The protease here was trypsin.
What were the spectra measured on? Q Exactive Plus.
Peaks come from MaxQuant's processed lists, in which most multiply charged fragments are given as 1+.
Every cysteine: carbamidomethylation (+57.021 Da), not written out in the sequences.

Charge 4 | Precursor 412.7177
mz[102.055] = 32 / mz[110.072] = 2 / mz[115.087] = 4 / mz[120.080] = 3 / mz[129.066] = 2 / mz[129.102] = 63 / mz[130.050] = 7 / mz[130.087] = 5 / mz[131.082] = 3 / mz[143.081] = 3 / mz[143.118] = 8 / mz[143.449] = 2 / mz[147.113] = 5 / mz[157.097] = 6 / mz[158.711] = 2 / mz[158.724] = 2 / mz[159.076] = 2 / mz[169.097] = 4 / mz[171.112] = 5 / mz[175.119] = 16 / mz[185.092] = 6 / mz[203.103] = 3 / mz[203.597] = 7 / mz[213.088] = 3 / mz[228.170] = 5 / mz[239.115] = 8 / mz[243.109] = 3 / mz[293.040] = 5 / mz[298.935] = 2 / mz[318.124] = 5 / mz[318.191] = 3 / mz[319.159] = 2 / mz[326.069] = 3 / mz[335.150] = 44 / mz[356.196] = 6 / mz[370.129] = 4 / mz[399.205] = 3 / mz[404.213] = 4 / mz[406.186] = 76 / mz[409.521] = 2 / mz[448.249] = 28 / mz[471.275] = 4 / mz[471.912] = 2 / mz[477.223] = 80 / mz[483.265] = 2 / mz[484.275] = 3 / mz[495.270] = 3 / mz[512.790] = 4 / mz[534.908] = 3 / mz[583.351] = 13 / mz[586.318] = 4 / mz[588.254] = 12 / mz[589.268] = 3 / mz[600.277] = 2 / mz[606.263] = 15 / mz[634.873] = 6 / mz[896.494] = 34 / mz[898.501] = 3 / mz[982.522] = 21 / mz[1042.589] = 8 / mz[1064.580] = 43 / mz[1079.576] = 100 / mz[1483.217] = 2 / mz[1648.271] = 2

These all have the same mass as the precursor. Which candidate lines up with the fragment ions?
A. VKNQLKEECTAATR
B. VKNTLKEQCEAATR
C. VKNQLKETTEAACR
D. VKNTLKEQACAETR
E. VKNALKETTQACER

Selected: C, VKNQLKETTEAACR. The b and y ions that match come to 3 for A, 3 for B, 12 for C, 3 for D and 2 for E.

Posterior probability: 0.98
Labelled peaks: 102.055: imm E, 175.119: y1, 203.597: y3 2+, 228.170: b2, 239.115: y4 2+, 318.124: y2-NH3, 335.150: y2, 406.186: y3, 471.275: b8 2+, 477.223: y4, 512.790: b9-H2O 2+, 583.351: b5, 586.318: b10 2+, 588.254: y5-H2O, 606.263: y5, 1042.589: b9